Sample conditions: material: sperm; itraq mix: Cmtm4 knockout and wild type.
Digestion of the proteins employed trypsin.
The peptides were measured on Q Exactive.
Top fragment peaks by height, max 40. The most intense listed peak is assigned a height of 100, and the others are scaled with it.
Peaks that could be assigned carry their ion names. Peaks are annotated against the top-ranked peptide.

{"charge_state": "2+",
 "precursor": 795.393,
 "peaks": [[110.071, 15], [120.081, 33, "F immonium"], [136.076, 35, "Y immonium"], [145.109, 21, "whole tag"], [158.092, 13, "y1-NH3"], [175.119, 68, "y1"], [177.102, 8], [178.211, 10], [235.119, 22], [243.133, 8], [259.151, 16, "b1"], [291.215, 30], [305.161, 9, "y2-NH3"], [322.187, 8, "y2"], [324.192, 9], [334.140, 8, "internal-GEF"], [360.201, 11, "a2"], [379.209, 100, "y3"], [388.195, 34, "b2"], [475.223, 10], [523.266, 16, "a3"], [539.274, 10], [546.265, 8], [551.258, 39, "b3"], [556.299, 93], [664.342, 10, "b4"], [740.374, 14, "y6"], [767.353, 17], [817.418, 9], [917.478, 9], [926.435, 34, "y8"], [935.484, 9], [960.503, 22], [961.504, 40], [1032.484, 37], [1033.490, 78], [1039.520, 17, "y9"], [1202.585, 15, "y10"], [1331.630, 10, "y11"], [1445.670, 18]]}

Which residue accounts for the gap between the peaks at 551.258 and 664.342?
The interval measures 113.084 and matches leucine or isoleucine (L/I), residue mass 113.084.

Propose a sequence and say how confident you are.
- (+144.10)-NEYIGEFVN(+0.98)GFR (confident)

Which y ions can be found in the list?
y1, y2, y3, y6, y8, y9, y10 and y11.

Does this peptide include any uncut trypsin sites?
No missed cleavages.

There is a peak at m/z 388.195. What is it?
Ion b2 is the peak at m/z 388.195: the first 2 residues (NE), charge 1+.

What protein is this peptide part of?
Radial spoke head 10 homolog B (Rsph10b, E9PYQ0), residues 282 to 293.